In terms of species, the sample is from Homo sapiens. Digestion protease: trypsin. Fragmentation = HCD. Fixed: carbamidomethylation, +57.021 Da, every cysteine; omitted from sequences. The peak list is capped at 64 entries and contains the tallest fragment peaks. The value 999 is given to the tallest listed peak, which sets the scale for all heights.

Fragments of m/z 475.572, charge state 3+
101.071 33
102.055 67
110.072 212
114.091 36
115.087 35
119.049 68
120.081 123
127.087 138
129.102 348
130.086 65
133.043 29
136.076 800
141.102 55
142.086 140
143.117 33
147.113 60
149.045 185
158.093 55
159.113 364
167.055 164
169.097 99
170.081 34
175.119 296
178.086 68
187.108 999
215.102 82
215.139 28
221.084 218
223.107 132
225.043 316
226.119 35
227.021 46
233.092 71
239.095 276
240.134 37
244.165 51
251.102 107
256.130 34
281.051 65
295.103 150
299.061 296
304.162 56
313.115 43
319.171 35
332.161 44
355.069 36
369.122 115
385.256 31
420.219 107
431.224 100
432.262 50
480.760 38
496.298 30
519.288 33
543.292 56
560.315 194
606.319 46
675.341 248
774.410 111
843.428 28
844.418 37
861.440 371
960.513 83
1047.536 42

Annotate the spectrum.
{"175.119": "y1", "304.162": "y2", "432.262": "y3", "560.315": "y4", "675.341": "y5", "774.410": "y6", "861.440": "y7", "431.224": "y7^2+", "960.513": "y8", "480.760": "y8^2+", "1047.536": "y9", "215.102": "b2", "158.093": "y1-NH3", "543.292": "y4-NH3", "843.428": "y7-H2O", "844.418": "y7-NH3", "187.108": "a2", "223.107": "internal YS-CO", "233.092": "internal YS-H2O", "251.102": "internal YS", "101.071": "Imm-Q", "102.055": "Imm-E", "136.076": "Imm-Y"}

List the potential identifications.
DVYSVSVDQKER
Posterior probability: 99%